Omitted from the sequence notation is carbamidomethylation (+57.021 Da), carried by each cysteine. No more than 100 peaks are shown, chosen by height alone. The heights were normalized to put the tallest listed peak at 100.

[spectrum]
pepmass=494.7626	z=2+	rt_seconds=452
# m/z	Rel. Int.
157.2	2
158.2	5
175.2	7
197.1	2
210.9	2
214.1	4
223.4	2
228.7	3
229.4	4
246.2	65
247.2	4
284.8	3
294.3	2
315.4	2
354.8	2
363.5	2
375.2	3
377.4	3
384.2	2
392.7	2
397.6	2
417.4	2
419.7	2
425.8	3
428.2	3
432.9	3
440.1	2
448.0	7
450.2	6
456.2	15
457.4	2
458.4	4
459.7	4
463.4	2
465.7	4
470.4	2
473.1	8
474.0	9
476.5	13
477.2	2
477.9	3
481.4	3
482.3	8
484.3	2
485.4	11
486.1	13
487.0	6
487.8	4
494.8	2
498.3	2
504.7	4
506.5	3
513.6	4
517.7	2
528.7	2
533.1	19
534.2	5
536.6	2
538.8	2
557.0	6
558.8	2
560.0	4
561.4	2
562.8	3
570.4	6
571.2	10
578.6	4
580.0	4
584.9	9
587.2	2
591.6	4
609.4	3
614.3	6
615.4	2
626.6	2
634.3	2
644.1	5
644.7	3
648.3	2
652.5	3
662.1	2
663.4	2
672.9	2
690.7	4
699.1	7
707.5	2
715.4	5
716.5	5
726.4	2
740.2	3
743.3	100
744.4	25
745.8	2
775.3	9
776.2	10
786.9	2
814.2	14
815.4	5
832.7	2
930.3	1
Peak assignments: 175.2 y1, 214.1 b2, 246.2 y2, 375.2 y3, 456.2 b4, 457.4 b4 iso1, 476.5 y4, 533.1 y5, 534.2 y5 iso1, 614.3 b6, 615.4 b6 iso1, 743.3 b7, 744.4 b7 iso1, 775.3 y7, 814.2 b8, 815.4 b8 iso1
Suggested sequence: GRIEGTEAR [99%]
Modifications: none
Precursor mass error: +0.9 ppm
Intensity explained: 49%
Cleavages seen: 6 of 8
Order taken from the database: G1-R2, I3-E4

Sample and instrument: The specimen is from Trichococcus patagoniensis. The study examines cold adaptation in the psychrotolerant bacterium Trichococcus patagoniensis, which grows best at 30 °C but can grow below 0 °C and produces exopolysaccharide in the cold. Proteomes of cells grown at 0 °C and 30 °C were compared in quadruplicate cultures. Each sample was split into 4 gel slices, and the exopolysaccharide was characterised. Proteins were subjected to digestion with trypsin. The spectra come from LTQ Orbitrap, and fragmentation was by CID. MS2 resolution: low (0.5 m/z tolerance).